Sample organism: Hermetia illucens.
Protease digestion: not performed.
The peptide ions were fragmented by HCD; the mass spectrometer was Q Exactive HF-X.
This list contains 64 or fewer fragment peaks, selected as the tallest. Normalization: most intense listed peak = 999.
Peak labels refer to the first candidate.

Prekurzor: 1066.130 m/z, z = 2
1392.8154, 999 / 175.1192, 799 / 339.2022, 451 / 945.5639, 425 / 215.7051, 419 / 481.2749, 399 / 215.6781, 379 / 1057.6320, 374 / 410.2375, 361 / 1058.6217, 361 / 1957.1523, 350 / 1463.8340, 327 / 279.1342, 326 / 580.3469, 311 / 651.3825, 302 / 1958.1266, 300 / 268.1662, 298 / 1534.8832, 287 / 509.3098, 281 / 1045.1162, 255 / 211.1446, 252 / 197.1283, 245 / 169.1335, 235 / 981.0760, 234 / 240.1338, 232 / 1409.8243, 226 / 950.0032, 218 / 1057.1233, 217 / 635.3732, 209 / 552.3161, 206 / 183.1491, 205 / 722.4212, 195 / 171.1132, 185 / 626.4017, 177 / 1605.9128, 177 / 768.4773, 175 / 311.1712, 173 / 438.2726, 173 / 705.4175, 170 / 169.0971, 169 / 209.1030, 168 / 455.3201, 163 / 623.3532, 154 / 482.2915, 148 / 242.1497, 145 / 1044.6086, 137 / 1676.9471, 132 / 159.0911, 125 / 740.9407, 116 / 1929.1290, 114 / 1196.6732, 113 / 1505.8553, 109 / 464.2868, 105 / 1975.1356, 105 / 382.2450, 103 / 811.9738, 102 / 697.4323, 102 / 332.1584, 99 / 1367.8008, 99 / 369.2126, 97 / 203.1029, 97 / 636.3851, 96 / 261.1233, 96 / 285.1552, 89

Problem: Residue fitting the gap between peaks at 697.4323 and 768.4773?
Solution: The observed gap, 71.0450, agrees with the residue mass of alanine (A), 71.0371.

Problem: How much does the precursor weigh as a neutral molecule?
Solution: The calculation (m/z − 1.00728) × 2 returns 2130.245 Da.

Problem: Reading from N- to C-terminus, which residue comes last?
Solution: Arginine [R].

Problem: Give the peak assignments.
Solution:
* 169.0971 = int. AP
* 169.1335 = int. PV-CO
* 171.1132 = b2
* 175.1192 = y1
* 183.1491 = int. PI-CO
* 197.1283 = int. PV
* 211.1446 = int. PI
* 240.1338 = int. AAP
* 242.1497 = b3
* 268.1662 = int. APV
* 285.1552 = int. AAAA
* 311.1712 = int. AAAP
* 339.2022 = b4
* 410.2375 = int. PVAAA
* 438.2726 = b5
* 481.2749 = int. PVAAAA
* 509.3098 = b6
* 580.3469 = b7
* 626.4017 = y6
* 651.3825 = b8
* 697.4323 = y7
* 705.4175 = y14++
* 722.4212 = b9
* 740.9407 = y15++
* 768.4773 = y8
* 811.9738 = y17++
* 945.5639 = y20++
* 981.0760 = y21++
* 1057.1233 = p-H2O++
* 1057.6320 = p-NH3++
* 1196.6732 = y12-NH3
* 1392.8154 = y14-NH3
* 1409.8243 = y14
* 1463.8340 = y15-NH3
* 1505.8553 = b17
* 1534.8832 = y16-NH3
* 1605.9128 = y17-NH3
* 1676.9471 = y18-NH3
* 1957.1523 = b22

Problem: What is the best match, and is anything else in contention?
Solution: VAAPVAAAAPVFAARAAPIVAAR (very strong)

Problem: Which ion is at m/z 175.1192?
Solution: m/z 175.1192 is y1: the last residue (R), charge 1+.

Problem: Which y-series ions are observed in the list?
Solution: y1, y6, y7, y8, y14, y15, y17, y20 and y21.